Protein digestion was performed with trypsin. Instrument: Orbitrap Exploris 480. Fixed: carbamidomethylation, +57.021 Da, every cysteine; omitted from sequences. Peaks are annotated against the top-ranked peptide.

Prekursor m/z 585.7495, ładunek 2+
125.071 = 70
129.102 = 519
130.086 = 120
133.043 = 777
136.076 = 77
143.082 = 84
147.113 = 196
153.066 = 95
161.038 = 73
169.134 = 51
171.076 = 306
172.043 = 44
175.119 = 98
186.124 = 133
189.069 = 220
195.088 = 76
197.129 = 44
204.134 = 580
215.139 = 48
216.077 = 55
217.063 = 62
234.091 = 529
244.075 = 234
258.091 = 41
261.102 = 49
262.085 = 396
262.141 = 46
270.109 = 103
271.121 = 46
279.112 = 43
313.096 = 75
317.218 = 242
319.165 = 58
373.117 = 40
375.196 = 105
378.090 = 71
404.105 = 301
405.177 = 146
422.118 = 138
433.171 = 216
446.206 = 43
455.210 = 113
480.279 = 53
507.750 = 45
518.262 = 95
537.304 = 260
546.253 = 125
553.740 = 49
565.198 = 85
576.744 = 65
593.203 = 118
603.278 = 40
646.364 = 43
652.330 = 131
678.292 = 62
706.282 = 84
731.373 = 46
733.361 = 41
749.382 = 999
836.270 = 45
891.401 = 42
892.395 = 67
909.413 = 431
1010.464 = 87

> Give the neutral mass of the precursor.
1169.484 Da, obtained as 2 × (m/z − 1.00728).

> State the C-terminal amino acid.
It is lysine (K).

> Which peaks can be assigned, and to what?
y1 +K (147.113), y2 +G (204.134), y3 +I (317.218), y4 +Y (480.279), y5 +G (537.304), y6 +N(+0.98) (652.330), y7 +P (749.382), y7^2 (375.196), y8 +C (909.413), y8^2 (455.210), y9 +T (1010.464), b2 +CT (262.085), b3 +C (422.118), y1-H2O (129.102), y1-NH3 (130.086), y2-H2O (186.124), y8-NH3 (892.395), b2-H2O (244.075), b3-H2O (404.105), b7-H2O (836.270), a1 (133.043), a2 (234.091), precursor-H2O^2 (576.744), internal CP (258.091), internal PN(+0.98)G (270.109), internal CPN(+0.98) (373.117), internal PN(+0.98)GY (433.171), internal PN(+0.98)GYI (546.253), internal PN(+0.98)GYIG (603.278), Imm-Y (136.076)

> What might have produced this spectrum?
CTCPN(+0.98)GYIGK
Reliability: 99%

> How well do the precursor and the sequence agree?
Against the calculated m/z of 585.7495, the error is -0.1 ppm.

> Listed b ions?
b2 and b3.